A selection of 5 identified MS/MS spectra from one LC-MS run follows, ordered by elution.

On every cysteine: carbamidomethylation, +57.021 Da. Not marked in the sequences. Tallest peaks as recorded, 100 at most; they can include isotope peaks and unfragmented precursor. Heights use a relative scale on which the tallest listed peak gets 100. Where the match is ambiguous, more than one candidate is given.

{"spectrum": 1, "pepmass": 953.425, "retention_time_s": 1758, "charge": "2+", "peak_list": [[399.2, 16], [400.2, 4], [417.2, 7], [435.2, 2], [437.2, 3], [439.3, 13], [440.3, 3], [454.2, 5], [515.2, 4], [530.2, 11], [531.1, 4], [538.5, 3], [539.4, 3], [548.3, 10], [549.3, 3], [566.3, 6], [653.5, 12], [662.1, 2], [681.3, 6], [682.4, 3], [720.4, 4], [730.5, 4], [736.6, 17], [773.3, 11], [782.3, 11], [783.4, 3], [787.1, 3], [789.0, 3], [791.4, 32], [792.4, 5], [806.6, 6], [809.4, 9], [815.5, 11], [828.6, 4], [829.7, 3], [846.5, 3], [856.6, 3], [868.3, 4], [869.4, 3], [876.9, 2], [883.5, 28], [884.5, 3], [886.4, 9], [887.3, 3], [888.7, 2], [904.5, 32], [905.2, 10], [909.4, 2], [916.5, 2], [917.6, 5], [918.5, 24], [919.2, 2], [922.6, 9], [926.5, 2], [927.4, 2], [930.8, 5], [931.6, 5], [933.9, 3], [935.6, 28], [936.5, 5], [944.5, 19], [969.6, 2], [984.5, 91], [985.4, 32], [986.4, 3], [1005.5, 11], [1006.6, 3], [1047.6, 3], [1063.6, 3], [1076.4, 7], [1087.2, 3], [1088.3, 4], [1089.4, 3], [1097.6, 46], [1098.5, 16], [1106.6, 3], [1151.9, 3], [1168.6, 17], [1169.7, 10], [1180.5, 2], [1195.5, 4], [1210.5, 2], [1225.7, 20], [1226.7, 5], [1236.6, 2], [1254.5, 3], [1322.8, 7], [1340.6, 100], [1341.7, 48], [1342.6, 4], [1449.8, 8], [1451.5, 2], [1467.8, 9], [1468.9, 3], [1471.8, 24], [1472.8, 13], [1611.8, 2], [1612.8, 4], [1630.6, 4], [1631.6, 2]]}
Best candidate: EFGTMN(deam)GAITTEDVYEK (prob. 98%)
PTMs: deamidation on N6
Theoretical neutral mass: 1904.8350 Da
Precursor neutral mass: 1904.835 Da
Peak identities: y12 = 1340.6, y8 = 984.5, y12 M+1 = 1341.7, y9 = 1097.6, y8 M+1 = 985.4, b9-H2O = 904.5, b8-H2O = 791.4, y7 = 883.5, y13 = 1471.8, y11 = 1225.7, precursor-H2O++ = 944.5, y10 = 1168.6, y13++ = 736.6, y9 M+1 = 1098.5, y3 = 439.3, y13 M+1 = 1472.8, y5 = 653.5, y6 = 782.3, b10-H2O = 1005.5, y15++ = 815.5, y10 M+1 = 1169.7, b5-H2O = 548.3, b14 = 1467.8, b9 = 922.6, b8 = 809.4, b14-H2O = 1449.8, b4-H2O = 417.2, b5 = 566.3, b6 = 681.3, y11 M+1 = 1226.7, b7-H2O = 720.4, b15 = 1630.6, y3 M+1 = 440.3, b14 M+1 = 1468.9, y7 M+1 = 884.5, b11-H2O = 1106.6, b5-H2O M+1 = 549.3, y6 M+1 = 783.4, b6 M+1 = 682.4, b12-NH3 = 1236.6, b4 = 435.2, b15 M+1 = 1631.6, y15-H2O = 1611.8

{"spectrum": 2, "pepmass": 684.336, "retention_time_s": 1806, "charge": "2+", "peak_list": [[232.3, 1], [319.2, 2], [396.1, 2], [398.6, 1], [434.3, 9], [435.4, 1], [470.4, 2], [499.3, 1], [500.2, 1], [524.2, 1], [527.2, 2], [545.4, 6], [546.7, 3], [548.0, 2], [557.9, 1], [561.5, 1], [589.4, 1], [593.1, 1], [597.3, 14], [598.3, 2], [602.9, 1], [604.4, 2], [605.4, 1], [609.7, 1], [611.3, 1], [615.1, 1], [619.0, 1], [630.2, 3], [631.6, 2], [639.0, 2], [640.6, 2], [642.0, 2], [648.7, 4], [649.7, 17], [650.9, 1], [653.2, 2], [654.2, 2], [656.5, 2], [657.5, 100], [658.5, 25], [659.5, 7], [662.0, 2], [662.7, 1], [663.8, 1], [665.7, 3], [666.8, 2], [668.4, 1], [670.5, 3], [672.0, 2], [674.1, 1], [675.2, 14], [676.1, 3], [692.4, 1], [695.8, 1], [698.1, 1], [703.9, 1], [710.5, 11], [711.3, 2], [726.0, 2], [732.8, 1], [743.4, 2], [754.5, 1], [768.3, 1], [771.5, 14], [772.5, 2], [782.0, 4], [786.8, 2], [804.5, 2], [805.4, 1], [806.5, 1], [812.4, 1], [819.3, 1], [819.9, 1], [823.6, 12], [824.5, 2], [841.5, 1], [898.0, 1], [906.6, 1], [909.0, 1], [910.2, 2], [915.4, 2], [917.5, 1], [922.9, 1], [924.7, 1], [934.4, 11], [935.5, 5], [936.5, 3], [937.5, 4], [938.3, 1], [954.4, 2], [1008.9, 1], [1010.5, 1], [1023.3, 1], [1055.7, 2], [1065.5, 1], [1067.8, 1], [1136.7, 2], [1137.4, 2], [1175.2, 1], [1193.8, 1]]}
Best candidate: GGADMLIIYN(deam)SGR (prob. 98%)
PTMs: deamidation on N10
Theoretical neutral mass: 1366.6551 Da
Precursor neutral mass: 1366.657 Da
Peak identities: y5 = 597.3, b8 = 771.5, precursor-H2O++ = 675.2, y7 = 823.6, y6 = 710.5, b9 = 934.4, y4 = 434.3, b6 = 545.4, b9 M+1 = 935.5, y5 M+1 = 598.3, b8 M+1 = 772.5, y6 M+1 = 711.3, y7 M+1 = 824.5, y4 M+1 = 435.4

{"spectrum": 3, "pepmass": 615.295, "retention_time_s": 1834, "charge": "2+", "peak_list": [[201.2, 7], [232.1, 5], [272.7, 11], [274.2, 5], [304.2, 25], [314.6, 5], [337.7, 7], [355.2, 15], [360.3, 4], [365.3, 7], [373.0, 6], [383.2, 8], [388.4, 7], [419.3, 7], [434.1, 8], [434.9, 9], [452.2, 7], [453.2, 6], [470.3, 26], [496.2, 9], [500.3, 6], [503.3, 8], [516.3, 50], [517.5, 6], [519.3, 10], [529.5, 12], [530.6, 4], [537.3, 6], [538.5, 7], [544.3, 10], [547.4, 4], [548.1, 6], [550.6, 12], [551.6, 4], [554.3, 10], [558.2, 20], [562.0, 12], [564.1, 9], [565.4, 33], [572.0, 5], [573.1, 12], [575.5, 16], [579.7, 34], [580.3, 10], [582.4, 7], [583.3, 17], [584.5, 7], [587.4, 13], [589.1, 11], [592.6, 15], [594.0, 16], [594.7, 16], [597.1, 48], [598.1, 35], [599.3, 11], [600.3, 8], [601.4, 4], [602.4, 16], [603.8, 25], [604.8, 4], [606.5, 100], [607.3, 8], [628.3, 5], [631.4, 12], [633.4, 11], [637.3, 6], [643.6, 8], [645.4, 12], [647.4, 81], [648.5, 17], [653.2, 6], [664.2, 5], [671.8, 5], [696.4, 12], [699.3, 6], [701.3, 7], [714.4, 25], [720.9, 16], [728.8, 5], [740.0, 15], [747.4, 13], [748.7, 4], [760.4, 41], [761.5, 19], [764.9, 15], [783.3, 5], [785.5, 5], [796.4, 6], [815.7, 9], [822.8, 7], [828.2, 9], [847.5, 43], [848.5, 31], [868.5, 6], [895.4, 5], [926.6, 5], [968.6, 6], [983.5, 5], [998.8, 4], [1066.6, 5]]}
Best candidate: N(deam)GPLSIMPDER (prob. 95%)
PTMs: deamidation on N1
Theoretical neutral mass: 1228.5758 Da
Precursor neutral mass: 1228.575 Da
Peak identities: precursor-H2O++ = 606.5, y5 = 647.4, y4 = 516.3, y7 = 847.5, y6 = 760.4, b6-H2O = 565.4, b5 = 470.3, y2 = 304.2, b7 = 714.4, y6 M+1 = 761.5, b6 = 583.3, y5 M+1 = 648.5, a4 = 355.2, b7-H2O = 696.4, y9++ = 529.5, b4 = 383.2, b4-H2O = 365.3, b5-H2O = 452.2, y3 = 419.3, b6 M+1 = 584.5, y4 M+1 = 517.5, b9 = 926.6

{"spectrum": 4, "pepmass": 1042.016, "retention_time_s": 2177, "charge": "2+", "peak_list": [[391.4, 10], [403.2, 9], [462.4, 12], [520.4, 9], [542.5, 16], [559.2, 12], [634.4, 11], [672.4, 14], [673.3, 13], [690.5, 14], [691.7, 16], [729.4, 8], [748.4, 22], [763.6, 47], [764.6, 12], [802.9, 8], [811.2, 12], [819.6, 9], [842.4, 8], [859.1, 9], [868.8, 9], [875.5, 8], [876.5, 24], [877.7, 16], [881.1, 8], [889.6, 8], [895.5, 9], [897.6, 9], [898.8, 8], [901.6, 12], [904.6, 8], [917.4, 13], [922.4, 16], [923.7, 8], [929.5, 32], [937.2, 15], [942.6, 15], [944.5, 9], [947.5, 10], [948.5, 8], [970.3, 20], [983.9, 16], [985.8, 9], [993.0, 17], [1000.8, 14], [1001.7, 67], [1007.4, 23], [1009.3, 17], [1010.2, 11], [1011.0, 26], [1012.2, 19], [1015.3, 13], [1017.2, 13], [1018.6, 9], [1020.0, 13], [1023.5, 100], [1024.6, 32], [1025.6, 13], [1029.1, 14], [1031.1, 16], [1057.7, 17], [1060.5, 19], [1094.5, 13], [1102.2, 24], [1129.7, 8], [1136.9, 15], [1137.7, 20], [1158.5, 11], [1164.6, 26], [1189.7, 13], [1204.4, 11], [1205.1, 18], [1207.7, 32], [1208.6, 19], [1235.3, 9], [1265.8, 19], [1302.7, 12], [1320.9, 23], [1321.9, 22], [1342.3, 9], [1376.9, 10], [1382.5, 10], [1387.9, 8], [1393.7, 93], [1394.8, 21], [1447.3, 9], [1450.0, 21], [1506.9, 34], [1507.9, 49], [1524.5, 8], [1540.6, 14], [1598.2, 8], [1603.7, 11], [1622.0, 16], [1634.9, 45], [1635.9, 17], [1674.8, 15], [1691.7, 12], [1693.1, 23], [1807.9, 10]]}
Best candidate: EGYVQIQEIFLETAAN(deam)EK (prob. 98%)
PTMs: deamidation on N16
Theoretical neutral mass: 2082.0157 Da
Precursor neutral mass: 2082.017 Da
Peak identities: y9 = 1023.5, y12 = 1393.7, y7 = 763.6, y14 = 1634.9, y13 = 1506.9, y9 M+1 = 1024.6, b8-H2O = 929.5, b10 = 1207.7, y8 = 876.5, b15 = 1693.1, b11 = 1320.9, b11 M+1 = 1321.9, y12 M+1 = 1394.8, b12 = 1450.0, b9 = 1060.5, b10 M+1 = 1208.6, y11 = 1265.8, y14 M+1 = 1635.9, b14 = 1622.0, y8 M+1 = 877.7, b6 = 690.5, b6-H2O = 672.4, b10-H2O = 1189.7, b11-H2O = 1302.7, y4 = 462.4, y7 M+1 = 764.6, b5-H2O = 559.2, y6 = 634.4, b8 = 947.5, b16 = 1807.9, y3 = 391.4, b8 M+1 = 948.5

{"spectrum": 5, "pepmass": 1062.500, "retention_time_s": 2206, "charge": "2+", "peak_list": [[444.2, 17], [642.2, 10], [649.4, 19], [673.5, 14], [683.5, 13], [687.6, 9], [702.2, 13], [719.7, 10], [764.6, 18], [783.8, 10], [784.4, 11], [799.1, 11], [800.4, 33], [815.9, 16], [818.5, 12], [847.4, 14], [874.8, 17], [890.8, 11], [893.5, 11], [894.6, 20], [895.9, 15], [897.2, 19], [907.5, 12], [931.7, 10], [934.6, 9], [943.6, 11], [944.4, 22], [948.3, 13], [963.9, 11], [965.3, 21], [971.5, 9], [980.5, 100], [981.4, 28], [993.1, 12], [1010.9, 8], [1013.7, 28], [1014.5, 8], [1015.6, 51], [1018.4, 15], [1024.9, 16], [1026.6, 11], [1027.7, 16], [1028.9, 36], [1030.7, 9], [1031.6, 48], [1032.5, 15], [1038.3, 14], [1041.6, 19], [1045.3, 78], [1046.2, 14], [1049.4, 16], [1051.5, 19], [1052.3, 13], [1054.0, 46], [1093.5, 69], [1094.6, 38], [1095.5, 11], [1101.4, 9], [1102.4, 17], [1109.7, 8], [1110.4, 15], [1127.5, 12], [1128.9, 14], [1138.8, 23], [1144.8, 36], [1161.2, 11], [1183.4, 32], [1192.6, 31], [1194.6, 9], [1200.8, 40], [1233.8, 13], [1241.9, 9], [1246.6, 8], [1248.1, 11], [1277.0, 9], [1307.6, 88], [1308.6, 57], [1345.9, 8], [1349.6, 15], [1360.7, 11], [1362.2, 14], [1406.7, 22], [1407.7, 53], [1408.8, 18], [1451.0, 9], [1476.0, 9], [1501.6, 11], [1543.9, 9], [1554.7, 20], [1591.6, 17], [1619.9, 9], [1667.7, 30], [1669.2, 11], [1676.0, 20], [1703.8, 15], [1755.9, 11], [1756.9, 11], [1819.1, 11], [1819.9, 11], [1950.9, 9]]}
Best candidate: AGQLSNFVDVLSEN(deam)DIDMR (prob. 98%)
PTMs: deamidation on N14
Theoretical neutral mass: 2122.9841 Da
Precursor neutral mass: 2122.985 Da
Peak identities: y8 = 980.5, y11 = 1307.6, y9 = 1093.5, y11 M+1 = 1308.6, b10 = 1031.6, precursor-H2O++ = 1054.0, y9 M+1 = 1094.6, b11 = 1144.8, b8-NH3 = 800.4, y10 = 1192.6, y14 = 1667.7, y8 M+1 = 981.4, y12 = 1406.7, y5 = 649.4, b16 = 1703.8, b10 M+1 = 1032.5, y7 = 893.5, b13 = 1360.7, y16++ = 934.6

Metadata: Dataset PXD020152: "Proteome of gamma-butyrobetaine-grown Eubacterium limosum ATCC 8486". The biological source of the sample is Eubacterium limosum. Sample conditions: strain: ATCC 8486; genome: CP019962.1; material: cells; treatment: gamma-butyrobetaine as growth substrate; dose: 50 mM; medium: defined anaerobic low salt medium. The enzyme used for digestion was trypsin. Measured on Orbitrap Fusion. Fragment m/z values are accurate only to about 0.5.